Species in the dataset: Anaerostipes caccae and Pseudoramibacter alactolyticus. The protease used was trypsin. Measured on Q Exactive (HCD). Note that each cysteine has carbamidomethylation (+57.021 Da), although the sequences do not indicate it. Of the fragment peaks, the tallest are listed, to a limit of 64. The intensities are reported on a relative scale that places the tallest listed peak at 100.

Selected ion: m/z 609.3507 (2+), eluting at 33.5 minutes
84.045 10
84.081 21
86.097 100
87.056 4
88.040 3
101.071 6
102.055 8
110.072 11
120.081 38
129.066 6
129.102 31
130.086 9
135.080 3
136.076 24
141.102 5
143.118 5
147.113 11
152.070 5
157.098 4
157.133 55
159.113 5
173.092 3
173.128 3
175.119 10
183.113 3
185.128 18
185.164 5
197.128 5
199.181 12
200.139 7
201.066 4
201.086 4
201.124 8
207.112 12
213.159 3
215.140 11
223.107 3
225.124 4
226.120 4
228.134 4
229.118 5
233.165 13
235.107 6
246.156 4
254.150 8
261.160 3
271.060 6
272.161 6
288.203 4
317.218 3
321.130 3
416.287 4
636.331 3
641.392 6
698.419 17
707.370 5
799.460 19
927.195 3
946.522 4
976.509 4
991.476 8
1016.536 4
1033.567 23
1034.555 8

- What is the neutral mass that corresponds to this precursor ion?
  1216.687 Da. Working: subtract the proton mass 1.00728 from the m/z, then multiply by 2.

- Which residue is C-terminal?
  Lysine [K].

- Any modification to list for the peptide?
  No, none.

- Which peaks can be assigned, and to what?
  imm(Q-NH3) (84.045) | imm(K-NH3) (84.081) | imm(L/I) (86.097) | imm(Q) (101.071) | imm(F) (120.081) | y1-H2O (129.102) | y1-NH3 (130.086) | y1 (147.113) | int VG (157.098) | a2 (157.133) | int IS-CO (173.128) | int IS-H2O (183.113) | b2 (185.128) | int QV-CO (200.139) | int IS (201.124) | int SF-CO (207.112) | int PQ (226.120) | int QV (228.134) | int SF (235.107) | b3-H2O (254.150) | b3 (272.161) | y3 (317.218) | y4 (416.287) | y6 (641.392) | y7 (698.419) | y8 (799.460) | y10-NH3 (1016.536) | y10 (1033.567)

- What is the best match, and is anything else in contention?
  AISFTGPQVGIK
Posterior probability: 0.99
Runners-up: none

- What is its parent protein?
  Aspartokinase (HMP0721_2367, E6MK31, Pseudoramibacter alactolyticus), residues 107 to 118.

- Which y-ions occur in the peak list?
  y1, y3, y4, y6, y7, y8 and y10.

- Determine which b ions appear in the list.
  b2 and b3.

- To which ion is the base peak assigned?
  For m/z 86.097, the assignment is imm(L/I): the immonium ion of leucine or isoleucine.